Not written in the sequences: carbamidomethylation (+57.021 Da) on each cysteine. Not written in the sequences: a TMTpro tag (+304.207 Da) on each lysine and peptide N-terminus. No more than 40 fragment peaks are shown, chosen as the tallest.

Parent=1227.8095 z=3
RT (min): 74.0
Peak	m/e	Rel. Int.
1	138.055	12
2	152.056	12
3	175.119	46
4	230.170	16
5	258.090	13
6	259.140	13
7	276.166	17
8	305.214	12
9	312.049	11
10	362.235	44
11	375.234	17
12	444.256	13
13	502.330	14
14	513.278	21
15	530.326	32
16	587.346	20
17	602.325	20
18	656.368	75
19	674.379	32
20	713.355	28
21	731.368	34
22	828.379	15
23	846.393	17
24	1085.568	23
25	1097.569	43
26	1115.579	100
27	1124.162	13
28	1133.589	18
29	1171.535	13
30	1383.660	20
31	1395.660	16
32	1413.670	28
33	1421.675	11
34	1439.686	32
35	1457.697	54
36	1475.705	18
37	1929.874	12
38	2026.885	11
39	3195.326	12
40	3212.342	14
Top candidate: GPAGS(ph)PCEEGDDVEEDGTS(ph)DLRDEASS(ph)VTR [45%]; alternatively GPAGS(ph)PCEEGDDVEEDGT(ph)SDLRDEASS(ph)VTR [30%]; alternatively something unlisted [25%]
Precursor neutral mass: 3680.407 Da
Matched peaks for the leading candidate:
| m/z | ion |
|---|---|
| 175.119 | y1 |
| 276.166 | y2 |
| 375.234 | y3 |
| 362.235 | b1 |
| 530.326 | b3 |
| 587.346 | b4 |
| 259.140 | y2-NH3 |
| 444.256 | y4-H3PO4 |
| 602.325 | y6-H3PO4 |
| 731.368 | y7-H3PO4 |
| 846.393 | y8-H3PO4 |
| 1115.579 | y10-H3PO4 |
| 656.368 | b5-H3PO4 |
| 1171.535 | b9-H3PO4 |
| 502.330 | a3 |
| 258.090 | int. PC |
| 305.214 | intact tag |

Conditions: The sample is from Mus musculus. The sample: material: chondrocytes; extract: phosphopeptide enriched (Fe-NTA); fraction: 06. The digest was prepared with trypsin. Recorded on Orbitrap Fusion Lumos.